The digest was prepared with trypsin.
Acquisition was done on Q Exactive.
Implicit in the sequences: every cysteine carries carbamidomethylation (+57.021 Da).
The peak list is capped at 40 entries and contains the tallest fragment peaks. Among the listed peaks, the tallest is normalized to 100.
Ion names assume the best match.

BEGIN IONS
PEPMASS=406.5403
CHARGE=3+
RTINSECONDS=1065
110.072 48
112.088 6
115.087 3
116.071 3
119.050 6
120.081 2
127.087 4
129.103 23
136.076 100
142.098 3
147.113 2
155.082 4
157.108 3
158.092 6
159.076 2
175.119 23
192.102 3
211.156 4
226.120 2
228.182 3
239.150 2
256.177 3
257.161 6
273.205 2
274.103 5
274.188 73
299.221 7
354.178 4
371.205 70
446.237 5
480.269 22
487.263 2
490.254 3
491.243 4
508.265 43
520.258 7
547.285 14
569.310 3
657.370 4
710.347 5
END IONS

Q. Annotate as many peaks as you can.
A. 110.072 [H immonium]; 112.088 [R-NH3 immonium]; 120.081 [b2-NH3++]; 136.076 [Y immonium]; 157.108 [y1-H2O+]; 158.092 [y1-NH3+]; 159.076 [int. TG]; 175.119 [y1+]; 228.182 [a2+]; 239.150 [b2-NH3+]; 256.177 [b2+]; 257.161 [y2-NH3+]; 274.103 [int. TGD]; 274.188 [y2+]; 354.178 [b3-NH3+]; 371.205 [b3+]; 446.237 [y4+]; 480.269 [a4+]; 490.254 [b4-H2O+]; 491.243 [b4-NH3+]; 508.265 [b4+]; 547.285 [y5+]; 710.347 [y6+]

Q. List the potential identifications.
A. RVDHYTGDVR [99%]